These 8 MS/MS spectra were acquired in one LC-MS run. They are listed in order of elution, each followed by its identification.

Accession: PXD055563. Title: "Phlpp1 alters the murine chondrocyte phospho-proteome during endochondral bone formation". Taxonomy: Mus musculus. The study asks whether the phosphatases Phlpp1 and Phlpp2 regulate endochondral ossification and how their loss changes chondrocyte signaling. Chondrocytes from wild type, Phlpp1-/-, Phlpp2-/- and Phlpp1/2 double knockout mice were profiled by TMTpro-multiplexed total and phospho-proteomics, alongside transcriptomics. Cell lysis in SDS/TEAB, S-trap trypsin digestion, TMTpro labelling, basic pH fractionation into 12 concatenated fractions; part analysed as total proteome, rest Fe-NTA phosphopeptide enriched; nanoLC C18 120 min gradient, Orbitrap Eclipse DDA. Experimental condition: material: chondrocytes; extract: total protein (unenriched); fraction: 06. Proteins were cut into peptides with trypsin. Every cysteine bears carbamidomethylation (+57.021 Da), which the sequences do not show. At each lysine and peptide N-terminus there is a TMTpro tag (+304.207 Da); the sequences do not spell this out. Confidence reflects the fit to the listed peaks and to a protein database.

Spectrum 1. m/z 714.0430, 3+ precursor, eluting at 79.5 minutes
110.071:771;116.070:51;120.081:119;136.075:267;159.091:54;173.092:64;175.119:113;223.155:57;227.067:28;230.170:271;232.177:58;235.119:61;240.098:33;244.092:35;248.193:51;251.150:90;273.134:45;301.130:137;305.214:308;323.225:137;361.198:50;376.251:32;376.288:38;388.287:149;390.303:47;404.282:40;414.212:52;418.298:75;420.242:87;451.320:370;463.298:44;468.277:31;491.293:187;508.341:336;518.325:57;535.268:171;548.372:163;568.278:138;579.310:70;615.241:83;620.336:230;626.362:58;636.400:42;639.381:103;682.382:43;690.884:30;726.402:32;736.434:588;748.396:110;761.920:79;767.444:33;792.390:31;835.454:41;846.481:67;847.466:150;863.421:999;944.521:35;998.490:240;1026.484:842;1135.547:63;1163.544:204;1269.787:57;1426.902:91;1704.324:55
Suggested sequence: WEQDYHLQPMGK
Certainty: 0.99
Matched intensity: 68%
Organism: Mus musculus
Measured neutral mass: 2139.107 Da
Annotation:
110.071:771 [H immonium];116.070:51 [?];120.081:119 [?];136.075:267 [Y immonium];159.091:54 [W immonium];173.092:64 [?];175.119:113 [?];223.155:57 [HL-CO internal];227.067:28 [?];230.170:271 [?];232.177:58 [?];235.119:61 [?];240.098:33 [?];244.092:35 [QD internal];248.193:51 [?];251.150:90 [HL internal];273.134:45 [YH-CO internal];301.130:137 [YH internal];305.214:308 [tag ion];323.225:137 [?];361.198:50 [?];376.251:32 [?];376.288:38 [?];388.287:149 [?];390.303:47 [?];404.282:40 [?];414.212:52 [YHL internal];418.298:75 [?];420.242:87 [?];451.320:370 [y1+];463.298:44 [a1+];468.277:31 [?];491.293:187 [b1+];508.341:336 [y2+];518.325:57 [?];535.268:171 [?];548.372:163 [?];568.278:138 [?];579.310:70 [?];615.241:83 [?];620.336:230 [b2+];626.362:58 [?];636.400:42 [?];639.381:103 [y3+];682.382:43 [?];690.884:30 [?];726.402:32 [?];736.434:588 [y4+];748.396:110 [b3+];761.920:79 [?];767.444:33 [?];792.390:31 [?];835.454:41 [?];846.481:67 [?];847.466:150 [y5-NH3+];863.421:999 [b4+];944.521:35 [?];998.490:240 [a5+];1026.484:842 [b5+];1135.547:63 [a6+];1163.544:204 [b6+];1269.787:57 [?];1426.902:91 [?];1704.324:55 [?]

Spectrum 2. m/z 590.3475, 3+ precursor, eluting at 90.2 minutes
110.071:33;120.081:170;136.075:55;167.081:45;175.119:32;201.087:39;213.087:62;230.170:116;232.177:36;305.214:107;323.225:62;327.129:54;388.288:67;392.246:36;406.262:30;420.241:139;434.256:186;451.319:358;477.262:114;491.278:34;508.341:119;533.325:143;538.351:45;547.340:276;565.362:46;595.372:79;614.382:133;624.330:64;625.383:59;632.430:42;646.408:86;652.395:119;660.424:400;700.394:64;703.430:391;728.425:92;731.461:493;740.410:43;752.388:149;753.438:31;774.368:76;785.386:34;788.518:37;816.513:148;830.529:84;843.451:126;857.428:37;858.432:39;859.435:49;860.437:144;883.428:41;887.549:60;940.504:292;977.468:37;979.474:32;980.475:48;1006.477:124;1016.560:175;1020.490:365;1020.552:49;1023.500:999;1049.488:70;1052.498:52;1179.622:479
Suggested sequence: DIIGLAETGSGK
Certainty: 0.99
Matched intensity: 24%
Organism: Mus musculus
Measured neutral mass: 1768.021 Da
Annotation:
110.071:33 [?];120.081:170 [?];136.075:55 [?];167.081:45 [?];175.119:32 [?];201.087:39 [?];213.087:62 [?];230.170:116 [?];232.177:36 [?];305.214:107 [tag ion];323.225:62 [?];327.129:54 [?];388.288:67 [?];392.246:36 [a1+];406.262:30 [?];420.241:139 [b1+];434.256:186 [?];451.319:358 [y1+];477.262:114 [y7++];491.278:34 [?];508.341:119 [y2+];533.325:143 [b2+];538.351:45 [?];547.340:276 [?];565.362:46 [?];595.372:79 [y3+];614.382:133 [?];624.330:64 [?];625.383:59 [?];632.430:42 [?];646.408:86 [b3+];652.395:119 [y4+];660.424:400 [?];700.394:64 [?];703.430:391 [b4+];728.425:92 [?];731.461:493 [?];740.410:43 [?];752.388:149 [?];753.438:31 [y5+];774.368:76 [?];785.386:34 [?];788.518:37 [a5+];816.513:148 [b5+];830.529:84 [?];843.451:126 [?];857.428:37 [?];858.432:39 [?];859.435:49 [?];860.437:144 [?];883.428:41 [?];887.549:60 [b6+];940.504:292 [?];977.468:37 [?];979.474:32 [?];980.475:48 [?];1006.477:124 [?];1016.560:175 [?];1020.490:365 [?];1020.552:49 [?];1023.500:999 [?];1049.488:70 [?];1052.498:52 [?];1179.622:479 [?]

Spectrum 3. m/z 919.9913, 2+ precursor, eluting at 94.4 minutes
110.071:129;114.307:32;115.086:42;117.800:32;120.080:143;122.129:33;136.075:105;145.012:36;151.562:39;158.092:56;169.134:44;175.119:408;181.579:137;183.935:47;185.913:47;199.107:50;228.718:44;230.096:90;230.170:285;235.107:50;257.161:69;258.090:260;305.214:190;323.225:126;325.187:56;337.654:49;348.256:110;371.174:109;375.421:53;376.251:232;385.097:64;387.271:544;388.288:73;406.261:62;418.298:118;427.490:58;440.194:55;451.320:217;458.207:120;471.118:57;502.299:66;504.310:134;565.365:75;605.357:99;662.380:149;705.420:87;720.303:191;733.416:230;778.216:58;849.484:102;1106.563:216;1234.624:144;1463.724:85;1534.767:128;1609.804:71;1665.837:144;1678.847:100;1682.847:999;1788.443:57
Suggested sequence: AQTGAPCLSFDIVR
Certainty: 0.99
Matched intensity: 46%
Organism: Mus musculus
Measured neutral mass: 1837.968 Da
Annotation:
110.071:129 [?];114.307:32 [?];115.086:42 [?];117.800:32 [?];120.080:143 [F immonium];122.129:33 [?];136.075:105 [?];145.012:36 [?];151.562:39 [?];158.092:56 [y1-NH3+];169.134:44 [?];175.119:408 [y1+];181.579:137 [?];183.935:47 [?];185.913:47 [?];199.107:50 [?];228.718:44 [?];230.096:90 [?];230.170:285 [?];235.107:50 [?];257.161:69 [y2-NH3+];258.090:260 [?];305.214:190 [tag ion];323.225:126 [?];325.187:56 [?];337.654:49 [?];348.256:110 [a1+];371.174:109 [PCL internal];375.421:53 [?];376.251:232 [b1+];385.097:64 [?];387.271:544 [y3+];388.288:73 [?];406.261:62 [?];418.298:118 [?];427.490:58 [?];440.194:55 [?];451.320:217 [?];458.207:120 [PCLS internal];471.118:57 [?];502.299:66 [y4+];504.310:134 [b2+];565.365:75 [?];605.357:99 [b3+];662.380:149 [b4+];705.420:87 [a5+];720.303:191 [PCLSFD internal];733.416:230 [b5+];778.216:58 [?];849.484:102 [y7+];1106.563:216 [y9+];1234.624:144 [y11+];1463.724:85 [y13+];1534.767:128 [?];1609.804:71 [?];1665.837:144 [?];1678.847:100 [?];1682.847:999 [?];1788.443:57 [?]

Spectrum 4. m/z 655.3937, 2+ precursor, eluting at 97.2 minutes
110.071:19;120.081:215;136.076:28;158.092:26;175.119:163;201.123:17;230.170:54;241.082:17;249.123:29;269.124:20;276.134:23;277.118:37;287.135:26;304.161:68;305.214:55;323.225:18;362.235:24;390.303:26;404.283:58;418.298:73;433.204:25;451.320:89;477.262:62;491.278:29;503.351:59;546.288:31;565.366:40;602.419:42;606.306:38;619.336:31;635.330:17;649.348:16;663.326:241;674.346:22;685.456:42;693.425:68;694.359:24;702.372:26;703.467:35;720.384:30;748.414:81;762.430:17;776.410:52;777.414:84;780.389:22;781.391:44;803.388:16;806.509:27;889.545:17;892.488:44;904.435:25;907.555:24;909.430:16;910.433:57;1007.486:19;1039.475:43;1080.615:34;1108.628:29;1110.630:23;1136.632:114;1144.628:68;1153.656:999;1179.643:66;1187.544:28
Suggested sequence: LFQLTVER
Certainty: 0.99
Matched intensity: 22%
Organism: Mus musculus
Measured neutral mass: 1308.773 Da
Annotation:
110.071:19 [?];120.081:215 [F immonium];136.076:28 [?];158.092:26 [y1-NH3+];175.119:163 [y1+];201.123:17 [?];230.170:54 [?];241.082:17 [?];249.123:29 [?];269.124:20 [?];276.134:23 [?];277.118:37 [?];287.135:26 [y2-NH3+];304.161:68 [y2+];305.214:55 [tag ion];323.225:18 [?];362.235:24 [?];390.303:26 [a1+];404.283:58 [?];418.298:73 [b1+];433.204:25 [?];451.320:89 [?];477.262:62 [?];491.278:29 [?];503.351:59 [?];546.288:31 [?];565.366:40 [b2+];602.419:42 [?];606.306:38 [?];619.336:31 [?];635.330:17 [?];649.348:16 [?];663.326:241 [?];674.346:22 [?];685.456:42 [?];693.425:68 [b3+];694.359:24 [?];702.372:26 [?];703.467:35 [?];720.384:30 [?];748.414:81 [?];762.430:17 [?];776.410:52 [?];777.414:84 [?];780.389:22 [?];781.391:44 [?];803.388:16 [?];806.509:27 [b4+];889.545:17 [b5-H2O+];892.488:44 [y7+];904.435:25 [?];907.555:24 [b5+];909.430:16 [?];910.433:57 [?];1007.486:19 [?];1039.475:43 [?];1080.615:34 [?];1108.628:29 [?];1110.630:23 [?];1136.632:114 [?];1144.628:68 [?];1153.656:999 [?];1179.643:66 [?];1187.544:28 [?]
Further peaks fit a co-eluting peptide: VVVTVEQTEEELQR, 3+, precursor 655.03. Ions: 503.351 -> b2+ | 602.419 -> b3+ | 674.346 -> y5+ | 703.467 -> b4+ | 803.388 -> y6+ | 904.435 -> y7+

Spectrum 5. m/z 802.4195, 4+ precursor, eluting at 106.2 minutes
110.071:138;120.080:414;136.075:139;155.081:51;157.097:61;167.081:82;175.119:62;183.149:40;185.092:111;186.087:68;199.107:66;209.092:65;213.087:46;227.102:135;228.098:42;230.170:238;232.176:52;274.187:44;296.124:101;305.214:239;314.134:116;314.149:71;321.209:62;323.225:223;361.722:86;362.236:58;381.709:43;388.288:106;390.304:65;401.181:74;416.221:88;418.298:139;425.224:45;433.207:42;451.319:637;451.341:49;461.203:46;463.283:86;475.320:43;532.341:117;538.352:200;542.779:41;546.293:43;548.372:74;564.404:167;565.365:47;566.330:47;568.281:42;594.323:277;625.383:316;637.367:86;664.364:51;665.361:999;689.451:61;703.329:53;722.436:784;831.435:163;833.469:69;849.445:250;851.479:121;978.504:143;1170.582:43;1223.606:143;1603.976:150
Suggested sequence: GTMAPSFSSAAGQLATPESFIEPSSK
Certainty: 0.90
Matched intensity: 69%
Organism: Mus musculus
Measured neutral mass: 3205.649 Da
Annotation:
110.071:138 [?];120.080:414 [F immonium];136.075:139 [?];155.081:51 [?];157.097:61 [PS-CO internal];167.081:82 [PS-H2O internal];175.119:62 [?];183.149:40 [?];185.092:111 [PS internal];186.087:68 [GQ internal];199.107:66 [TP internal];209.092:65 [PE-H2O internal];213.087:46 [?];227.102:135 [PE internal];228.098:42 [?];230.170:238 [?];232.176:52 [?];274.187:44 [?];296.124:101 [PES-H2O internal];305.214:239 [tag ion];314.134:116 [PES internal];314.149:71 [?];321.209:62 [?];323.225:223 [?];361.722:86 [y4++];362.236:58 [b1+];381.709:43 [?];388.288:106 [?];390.304:65 [?];401.181:74 [?];416.221:88 [?];418.298:139 [?];425.224:45 [?];433.207:42 [?];451.319:637 [y1+];451.341:49 [?];461.203:46 [PESF internal];463.283:86 [b2+];475.320:43 [?];532.341:117 [?];538.352:200 [y2+];542.779:41 [?];546.293:43 [?];548.372:74 [?];564.404:167 [?];565.365:47 [?];566.330:47 [a3+];568.281:42 [?];594.323:277 [b3+];625.383:316 [y3+];637.367:86 [a4+];664.364:51 [?];665.361:999 [b4+];689.451:61 [?];703.329:53 [PESFIE internal];722.436:784 [y4+];831.435:163 [b6-H2O+];833.469:69 [y5-H2O+];849.445:250 [b6+];851.479:121 [y5+];978.504:143 [b7-H2O+];1170.582:43 [b9+];1223.606:143 [b10-H2O+];1603.976:150 [?]

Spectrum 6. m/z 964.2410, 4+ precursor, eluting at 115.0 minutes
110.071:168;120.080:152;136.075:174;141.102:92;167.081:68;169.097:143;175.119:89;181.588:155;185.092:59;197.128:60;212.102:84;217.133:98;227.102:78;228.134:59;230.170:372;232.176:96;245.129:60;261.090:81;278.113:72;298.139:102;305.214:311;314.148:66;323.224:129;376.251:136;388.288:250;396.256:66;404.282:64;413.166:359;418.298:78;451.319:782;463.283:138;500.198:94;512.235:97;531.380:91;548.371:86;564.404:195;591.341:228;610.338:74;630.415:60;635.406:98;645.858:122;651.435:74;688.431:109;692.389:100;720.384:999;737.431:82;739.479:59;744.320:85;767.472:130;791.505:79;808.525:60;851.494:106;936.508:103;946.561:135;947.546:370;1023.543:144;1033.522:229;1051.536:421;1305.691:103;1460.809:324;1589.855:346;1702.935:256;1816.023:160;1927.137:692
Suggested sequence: ASQEPFSPAEDVMETDLLEGLAANQDRPSK
Certainty: 0.90
Matched intensity: 59%
Measured neutral mass: 3852.935 Da
Annotation:
110.071:168 [?];120.080:152 [F immonium];136.075:174 [?];141.102:92 [PA-CO internal];167.081:68 [SP-H2O internal];169.097:143 [PA internal];175.119:89 [?];181.588:155 [?];185.092:59 [SP internal];197.128:60 [?];212.102:84 [?];217.133:98 [PF-CO internal];227.102:78 [EP internal];228.134:59 [?];230.170:372 [?];232.176:96 [?];245.129:60 [PF internal];261.090:81 [ME internal];278.113:72 [?];298.139:102 [PAE internal];305.214:311 [tag ion];314.148:66 [ANQ internal];323.224:129 [?];376.251:136 [b1+];388.288:250 [?];396.256:66 [y4++];404.282:64 [?];413.166:359 [PAED internal];418.298:78 [?];451.319:782 [y1+];463.283:138 [b2+];500.198:94 [?];512.235:97 [PAEDV internal];531.380:91 [?];548.371:86 [?];564.404:195 [?];591.341:228 [b3+];610.338:74 [y8++];630.415:60 [?];635.406:98 [y3+];645.858:122 [y9++];651.435:74 [?];688.431:109 [?];692.389:100 [a4+];720.384:999 [b4+];737.431:82 [?];739.479:59 [?];744.320:85 [?];767.472:130 [?];791.505:79 [y4+];808.525:60 [?];851.494:106 [?];936.508:103 [?];946.561:135 [?];947.546:370 [?];1023.543:144 [a7+];1033.522:229 [b7-H2O+];1051.536:421 [b7+];1305.691:103 [?];1460.809:324 [y11+];1589.855:346 [y12+];1702.935:256 [y13+];1816.023:160 [y14+];1927.137:692 [?]

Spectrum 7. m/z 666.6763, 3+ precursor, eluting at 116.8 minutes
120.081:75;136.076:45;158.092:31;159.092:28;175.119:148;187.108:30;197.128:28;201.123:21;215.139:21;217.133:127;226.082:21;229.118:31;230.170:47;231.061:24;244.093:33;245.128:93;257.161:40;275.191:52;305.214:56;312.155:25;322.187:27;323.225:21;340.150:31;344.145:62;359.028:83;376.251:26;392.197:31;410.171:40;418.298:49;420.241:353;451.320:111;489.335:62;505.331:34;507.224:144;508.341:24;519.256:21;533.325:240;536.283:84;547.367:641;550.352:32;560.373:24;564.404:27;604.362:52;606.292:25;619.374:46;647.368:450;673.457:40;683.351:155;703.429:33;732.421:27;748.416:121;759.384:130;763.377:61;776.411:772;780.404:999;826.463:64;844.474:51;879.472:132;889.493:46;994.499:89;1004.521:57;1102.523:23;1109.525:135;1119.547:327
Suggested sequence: DLNELDDVPFFDVR
Certainty: 0.99
Matched intensity: 76%
Organism: Mus musculus
Measured neutral mass: 1997.007 Da
Annotation:
120.081:75 [F immonium];136.076:45 [?];158.092:31 [y1-NH3+];159.092:28 [?];175.119:148 [y1+];187.108:30 [?];197.128:28 [VP internal];201.123:21 [LD-CO internal];215.139:21 [?];217.133:127 [PF-CO internal];226.082:21 [NE-H2O internal];229.118:31 [LD internal];230.170:47 [?];231.061:24 [DD internal];244.093:33 [NE internal];245.128:93 [PF internal];257.161:40 [y2-NH3+];275.191:52 [?];305.214:56 [tag ion];312.155:25 [DVP internal];322.187:27 [?];323.225:21 [?];340.150:31 [?];344.145:62 [LDD internal];359.028:83 [?];376.251:26 [?];392.197:31 [PFF internal];410.171:40 [FFD internal];418.298:49 [?];420.241:353 [b1+];451.320:111 [?];489.335:62 [?];505.331:34 [a2+];507.224:144 [PFFD internal];508.341:24 [?];519.256:21 [y4-NH3+];533.325:240 [b2+];536.283:84 [y4+];547.367:641 [?];550.352:32 [?];560.373:24 [?];564.404:27 [?];604.362:52 [?];606.292:25 [PFFDV internal];619.374:46 [a3+];647.368:450 [b3+];673.457:40 [?];683.351:155 [y5+];703.429:33 [?];732.421:27 [?];748.416:121 [a4+];759.384:130 [b4-NH3+];763.377:61 [y6-NH3+];776.411:772 [b4+];780.404:999 [y6+];826.463:64 [?];844.474:51 [?];879.472:132 [y7+];889.493:46 [b5+];994.499:89 [y8+];1004.521:57 [b6+];1102.523:23 [b7-NH3+];1109.525:135 [y9+];1119.547:327 [b7+]

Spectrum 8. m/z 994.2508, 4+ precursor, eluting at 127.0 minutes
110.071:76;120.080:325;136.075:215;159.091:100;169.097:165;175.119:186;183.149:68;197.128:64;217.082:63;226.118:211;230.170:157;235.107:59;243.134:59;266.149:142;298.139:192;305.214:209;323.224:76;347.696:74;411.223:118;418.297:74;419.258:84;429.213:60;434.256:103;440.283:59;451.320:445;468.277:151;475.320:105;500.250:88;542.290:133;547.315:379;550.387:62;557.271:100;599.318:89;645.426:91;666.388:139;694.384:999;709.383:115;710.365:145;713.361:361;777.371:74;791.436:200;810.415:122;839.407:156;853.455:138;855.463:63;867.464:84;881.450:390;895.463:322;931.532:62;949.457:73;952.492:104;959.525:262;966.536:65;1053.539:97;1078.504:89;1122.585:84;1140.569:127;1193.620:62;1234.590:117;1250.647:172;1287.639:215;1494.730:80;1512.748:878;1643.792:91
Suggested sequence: NQFPPAYAGISEVNQPAELMPQFSTIEYMIQR
Certainty: 0.99
Matched intensity: 62%
Organism: Mus musculus
Measured neutral mass: 3972.974 Da
Annotation:
110.071:76 [?];120.080:325 [F immonium];136.075:215 [Y immonium];159.091:100 [?];169.097:165 [PA internal];175.119:186 [y1+];183.149:68 [?];197.128:64 [?];217.082:63 [SE internal];226.118:211 [QP internal];230.170:157 [?];235.107:59 [AY internal];243.134:59 [EL internal];266.149:142 [PPA internal];298.139:192 [PAE internal];305.214:209 [tag ion];323.224:76 [?];347.696:74 [?];411.223:118 [PAEL internal];418.297:74 [?];419.258:84 [b1+];429.213:60 [PPAY internal];434.256:103 [?];440.283:59 [?];451.320:445 [?];468.277:151 [?];475.320:105 [?];500.250:88 [PPAYA internal];542.290:133 [?];547.315:379 [b2+];550.387:62 [?];557.271:100 [PPAYAG internal];599.318:89 [?];645.426:91 [?];666.388:139 [a3+];694.384:999 [b3+];709.383:115 [?];710.365:145 [y5+];713.361:361 [?];777.371:74 [?];791.436:200 [b4+];810.415:122 [?];839.407:156 [y6+];853.455:138 [?];855.463:63 [?];867.464:84 [?];881.450:390 [?];895.463:322 [?];931.532:62 [a6+];949.457:73 [?];952.492:104 [y7+];959.525:262 [b6+];966.536:65 [?];1053.539:97 [y8+];1078.504:89 [?];1122.585:84 [b7+];1140.569:127 [y9+];1193.620:62 [b8+];1234.590:117 [?];1250.647:172 [b9+];1287.639:215 [y10+];1494.730:80 [y12-H2O+];1512.748:878 [y12+];1643.792:91 [y13+]